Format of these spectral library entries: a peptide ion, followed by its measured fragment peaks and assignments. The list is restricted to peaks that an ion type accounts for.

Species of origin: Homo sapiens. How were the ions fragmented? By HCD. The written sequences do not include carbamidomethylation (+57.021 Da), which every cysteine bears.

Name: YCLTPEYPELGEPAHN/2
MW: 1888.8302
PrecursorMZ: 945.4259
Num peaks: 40
110.0716 11 H immonium
133.0428 6 C(cam) immonium
136.0756 48 Y immonium
181.0968 39 int(TP-H2O)
199.1073 6 int(TP)
215.1386 16 int(LT)
227.1024 17 int(PE)
246.1276 4 int(CL-CO)
270.1198 11 y2
274.1220 8 int(CL)
296.1065 14 a2
306.1535 3 int(PAH)
324.1007 100 b2
357.1576 9 int(CLT-H2O)
375.1687 16 int(CLT)
390.1646 14 int(PEY)
421.1834 6 y4-NH3
437.1852 35 b3
438.2101 36 y4
510.2383 5 a4
520.2216 18 b4-H2O
526.2511 5 int(PELGE)
538.2330 34 b4
549.2431 3 y5-H2O
563.7634 4 y10^2
567.2477 4 y5
624.2726 15 y6
676.8063 10 y12^2
727.3306 6 y13^2
729.3447 4 int(PEYPEL)
737.3608 8 y7
909.3875 4 b7-H2O
927.4028 5 b7
963.4516 46 y9
1126.5135 14 y10
1255.5723 4 y11
1335.5908 8 y12-NH3
1352.6094 95 y12
1453.6516 17 y13
1566.7399 9 y14
Posterior probability: 0.99